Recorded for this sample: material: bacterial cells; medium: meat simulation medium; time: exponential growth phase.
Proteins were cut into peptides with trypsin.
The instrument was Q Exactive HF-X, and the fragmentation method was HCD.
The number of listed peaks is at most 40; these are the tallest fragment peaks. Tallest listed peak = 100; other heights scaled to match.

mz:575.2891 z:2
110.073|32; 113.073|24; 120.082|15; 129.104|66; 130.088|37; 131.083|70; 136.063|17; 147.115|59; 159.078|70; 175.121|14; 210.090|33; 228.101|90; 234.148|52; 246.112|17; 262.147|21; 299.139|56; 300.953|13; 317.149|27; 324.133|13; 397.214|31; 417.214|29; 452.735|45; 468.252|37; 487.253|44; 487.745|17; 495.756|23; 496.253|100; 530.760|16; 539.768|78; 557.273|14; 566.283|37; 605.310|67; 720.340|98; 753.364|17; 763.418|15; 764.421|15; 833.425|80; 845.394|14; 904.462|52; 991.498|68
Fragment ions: imm. H = 110.073, y1-H2O = 129.104, y1-NH3 = 130.088, a2 = 131.083, y1 = 147.115, b2 = 159.078, b3-H2O = 228.101, y2 = 234.148, b3 = 246.112, b4-H2O = 299.139, b4 = 317.149, DHA internal = 324.133, y3 = 397.214, y7++ = 417.214, y8++ = 452.735, y4 = 468.252, y9++ = 496.253, y10-H2O++ = 530.760, y10++ = 539.768, p-H2O++ = 566.283, y5 = 605.310, y6 = 720.340, b8 = 753.364, y7 = 833.425, y8 = 904.462, y9 = 991.498
Putative peptide: ASSAIDHAYSK 0.99
PTMs: none
Elemental formula: C49H76N14O18
Calculated monoisotopic mass: 1148.5462 Da
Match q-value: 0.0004
Precursor neutral mass: 1148.564 Da
Cleavage: one end was not made by the enzyme
Residues whose order the peaks leave open: none